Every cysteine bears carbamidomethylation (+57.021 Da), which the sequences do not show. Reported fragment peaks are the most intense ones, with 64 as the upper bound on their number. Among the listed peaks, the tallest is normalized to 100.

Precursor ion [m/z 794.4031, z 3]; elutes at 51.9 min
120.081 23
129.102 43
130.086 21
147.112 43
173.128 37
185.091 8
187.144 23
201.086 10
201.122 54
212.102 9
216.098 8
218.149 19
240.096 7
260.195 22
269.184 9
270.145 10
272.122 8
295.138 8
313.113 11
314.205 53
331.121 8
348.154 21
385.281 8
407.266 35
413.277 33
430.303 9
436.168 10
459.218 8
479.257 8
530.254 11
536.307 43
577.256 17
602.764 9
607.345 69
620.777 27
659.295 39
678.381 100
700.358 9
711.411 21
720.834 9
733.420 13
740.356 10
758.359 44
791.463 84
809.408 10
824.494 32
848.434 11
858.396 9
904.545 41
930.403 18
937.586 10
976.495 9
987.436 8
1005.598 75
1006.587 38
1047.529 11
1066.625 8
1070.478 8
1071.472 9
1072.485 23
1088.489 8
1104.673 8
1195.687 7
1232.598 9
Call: KSQDAEVGDGTTSVTLLAAEFLK with an M+1 precursor
Certainty: 90%
Formula: C103H170N26O38
Calculated mass: 2379.2169 Da
Share of listed intensity explained: 69%
Protein: T-complex protein 1 subunit eta (CCT7, Q99832)
Position in protein: 84-106
Taxon: Homo sapiens
Neutral mass: 2380.187 Da (M+1 peak)
Ions assigned:
- 147.112: y1
- 260.195: y2
- 407.266: y3
- 536.307: y4
- 607.345: y5
- 678.381: y6
- 791.463: y7
- 904.545: y8
- 1005.598: y9
- 1104.673: y10
- 459.218: b4
- 530.254: b5
- 659.295: b6
- 758.359: b7
- 930.403: b9
- 987.436: b10
- 1088.489: b11
- 129.102: y1-H2O
- 130.086: y1-NH3
- 740.356: b7-H2O
- 1070.478: b11-H2O
- 1071.472: b11-NH3
- 173.128: VT-CO internal
- 201.086: AE internal
- 201.122: VT internal
- 216.098: SQ internal
- 272.122: VGD internal
- 313.113: SQD-H2O internal
- 314.205: VTL internal
- 331.121: SQD internal
- 348.154: AEF internal
- 120.081: imm F

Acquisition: The sample is from Homo sapiens. Acquired with HCD fragmentation.